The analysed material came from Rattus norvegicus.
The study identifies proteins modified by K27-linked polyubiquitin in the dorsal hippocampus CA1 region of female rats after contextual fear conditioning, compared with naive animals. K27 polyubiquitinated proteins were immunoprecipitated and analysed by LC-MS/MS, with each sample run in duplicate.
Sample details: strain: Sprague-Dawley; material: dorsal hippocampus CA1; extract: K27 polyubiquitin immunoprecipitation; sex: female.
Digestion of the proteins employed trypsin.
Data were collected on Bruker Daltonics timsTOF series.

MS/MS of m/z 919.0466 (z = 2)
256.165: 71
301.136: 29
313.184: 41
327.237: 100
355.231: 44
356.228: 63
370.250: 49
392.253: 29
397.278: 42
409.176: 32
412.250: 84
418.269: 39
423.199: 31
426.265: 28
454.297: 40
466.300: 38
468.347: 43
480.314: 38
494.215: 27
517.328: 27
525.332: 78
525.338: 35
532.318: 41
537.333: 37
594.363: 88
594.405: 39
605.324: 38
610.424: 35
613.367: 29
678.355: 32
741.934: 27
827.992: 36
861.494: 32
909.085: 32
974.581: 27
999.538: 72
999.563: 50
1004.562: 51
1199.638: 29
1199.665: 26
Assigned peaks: 418.269 (y4+), 517.328 (y5+), 999.563 (y9+), 1199.665 (y11+), 741.934 (y14++), 256.165 (b3+), 355.231 (b4+), 525.338 (b6+), 327.237 (a4+)
Candidate: LAAVLGISIFTSFVGITK - probable
Mods: none; Calculated monoisotopic mass: 1836.0761 Da; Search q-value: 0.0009; Source protein: Synaptic vesicle glycoprotein 2A (Sv2a, Q02563); Protein positions: 695-712; Stretches of unproven order: L1-A3, L5-G6, S8-I9, F10-F13, G15-K18